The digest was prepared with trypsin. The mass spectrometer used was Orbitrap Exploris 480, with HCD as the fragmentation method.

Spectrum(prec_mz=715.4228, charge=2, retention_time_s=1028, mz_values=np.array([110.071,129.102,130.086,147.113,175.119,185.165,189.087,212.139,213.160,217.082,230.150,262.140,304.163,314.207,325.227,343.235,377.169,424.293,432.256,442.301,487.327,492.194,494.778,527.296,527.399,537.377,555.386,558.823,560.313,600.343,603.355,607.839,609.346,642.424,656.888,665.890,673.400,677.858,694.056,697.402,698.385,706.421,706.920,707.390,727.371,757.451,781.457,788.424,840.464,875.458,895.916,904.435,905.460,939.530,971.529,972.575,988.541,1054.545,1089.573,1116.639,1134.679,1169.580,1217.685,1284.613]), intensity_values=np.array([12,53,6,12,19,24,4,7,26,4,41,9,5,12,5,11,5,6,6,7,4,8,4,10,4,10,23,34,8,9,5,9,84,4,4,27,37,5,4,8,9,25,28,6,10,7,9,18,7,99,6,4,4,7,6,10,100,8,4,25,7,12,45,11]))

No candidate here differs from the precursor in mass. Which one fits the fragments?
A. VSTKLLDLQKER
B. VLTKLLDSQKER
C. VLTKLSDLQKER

VLTKLSDLQKER, option C. Matching b and y ions: 9 for A, 16 for B and 20 for C.

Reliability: very high
Labelled peaks:
175.119,y1
185.165,a2
212.139,int. TK-H2O
213.160,b2
230.150,int. TK
304.163,y2
314.207,b3
343.235,int. LTK
424.293,b4-H2O
432.256,y3
442.301,b4
494.778,y8^2
537.377,b5-H2O
555.386,b5
558.823,y9^2
560.313,y4
600.343,y10-H2O^2
609.346,y10^2
642.424,b6
656.888,y11-H2O^2
665.890,y11^2
673.400,y5
706.421,prec-H2O^2
706.920,prec-H2O^2 iso1
757.451,b7
788.424,y6
875.458,y7
988.541,y8
1116.639,y9
1217.685,y10
Probably co-isolated: GRVVDAEIVDDDK, charge 2, m/z 715.86; its peaks: y1 147.113, y2 262.140, y3 377.169, y4 492.194, b5 527.296, b7 727.371, b9 939.530, b11 1169.580, b12 1284.613